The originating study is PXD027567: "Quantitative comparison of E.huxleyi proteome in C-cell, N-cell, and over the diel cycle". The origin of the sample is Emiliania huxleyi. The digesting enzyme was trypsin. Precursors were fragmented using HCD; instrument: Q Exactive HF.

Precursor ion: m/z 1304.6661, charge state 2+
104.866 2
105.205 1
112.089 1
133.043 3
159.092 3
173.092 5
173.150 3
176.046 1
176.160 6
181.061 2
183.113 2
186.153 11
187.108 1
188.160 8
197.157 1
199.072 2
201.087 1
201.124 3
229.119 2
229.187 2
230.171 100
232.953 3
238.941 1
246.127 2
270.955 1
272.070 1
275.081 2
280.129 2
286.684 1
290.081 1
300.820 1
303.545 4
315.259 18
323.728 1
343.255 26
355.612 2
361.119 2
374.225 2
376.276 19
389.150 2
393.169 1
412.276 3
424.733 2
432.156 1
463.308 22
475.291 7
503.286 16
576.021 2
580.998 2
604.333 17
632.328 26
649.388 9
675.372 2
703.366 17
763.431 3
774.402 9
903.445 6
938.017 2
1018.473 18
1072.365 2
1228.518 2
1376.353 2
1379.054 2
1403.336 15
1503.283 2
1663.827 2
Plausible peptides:
* [+229.1629]-LC[+57.0215]EAAEDLNC[+57.0215]IDVLNWSK[+229.1629] (99%)
Mods: a TMT 6/10/11-plex tag on the N-terminus, carbamidomethylation on C2, carbamidomethylation on C10 and a TMT 6/10/11-plex tag on K18
Theoretical neutral mass: 2607.3079 Da
Share of listed intensity explained: 77%
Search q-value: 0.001
Marked peaks:
133.04  C(cam) immonium
159.09  W immonium
173.09  internal-EA-CO
201.09  internal-EA
201.12  internal-DL-CO
229.12  internal-DL
230.17  cleaved tag
272.07  internal-C[+57.0215]E-H2O
275.08  internal-NC[+57.0215]
290.08  internal-C[+57.0215]E
315.26  a1
343.26  b1
361.12  internal-C[+57.0215]EA
376.28  y1
389.15  internal-C[+57.0215]ID
432.16  internal-C[+57.0215]EAA
463.31  y2
475.29  a2
503.29  b2
604.33  a3
632.33  b3
649.39  y3
675.37  a4
703.37  b4
763.43  y4
774.40  b5
903.45  b6
1018.47  b7